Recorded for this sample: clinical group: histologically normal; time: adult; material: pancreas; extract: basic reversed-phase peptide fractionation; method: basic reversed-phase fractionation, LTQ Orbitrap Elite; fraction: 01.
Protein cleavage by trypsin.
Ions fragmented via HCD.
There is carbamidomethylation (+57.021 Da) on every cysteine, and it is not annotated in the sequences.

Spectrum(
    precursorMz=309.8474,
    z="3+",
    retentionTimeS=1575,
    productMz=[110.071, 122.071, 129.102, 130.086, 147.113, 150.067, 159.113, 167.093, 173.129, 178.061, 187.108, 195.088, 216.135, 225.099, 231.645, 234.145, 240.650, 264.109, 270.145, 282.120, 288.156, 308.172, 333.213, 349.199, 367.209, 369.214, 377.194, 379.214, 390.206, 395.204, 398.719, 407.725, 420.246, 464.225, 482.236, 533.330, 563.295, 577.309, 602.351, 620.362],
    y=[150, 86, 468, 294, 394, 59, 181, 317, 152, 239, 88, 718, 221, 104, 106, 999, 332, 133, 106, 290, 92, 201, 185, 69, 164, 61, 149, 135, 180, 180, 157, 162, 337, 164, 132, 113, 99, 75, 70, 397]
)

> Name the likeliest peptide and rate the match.
#1 LGHSLSVSK (prob. 99%)

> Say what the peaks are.
y(1)+ 147.113; y(2)+ 234.145; y(3)+ 333.213; y(4)+ 420.246; y(5)+ 533.330; y(6)+ 620.362; y(7)++ 379.214; y(8)++ 407.725; b(3)+ 308.172; b(4)+ 395.204; y(1)-H2O+ 129.102; y(1)-NH3+ 130.086; y(2)-H2O+ 216.135; y(6)-H2O+ 602.351; y(8)-H2O++ 398.719; b(4)-H2O+ 377.194; b(6)-H2O+ 577.309; a(4)+ 367.209; internal-SV-CO 159.113; internal-GH-CO 167.093; internal-SV 187.108; internal-GH 195.088; internal-HS 225.099; internal-GHS-H2O 264.109; internal-SLS-H2O 270.145; internal-GHS 282.120; internal-SLS 288.156; H immonium 110.071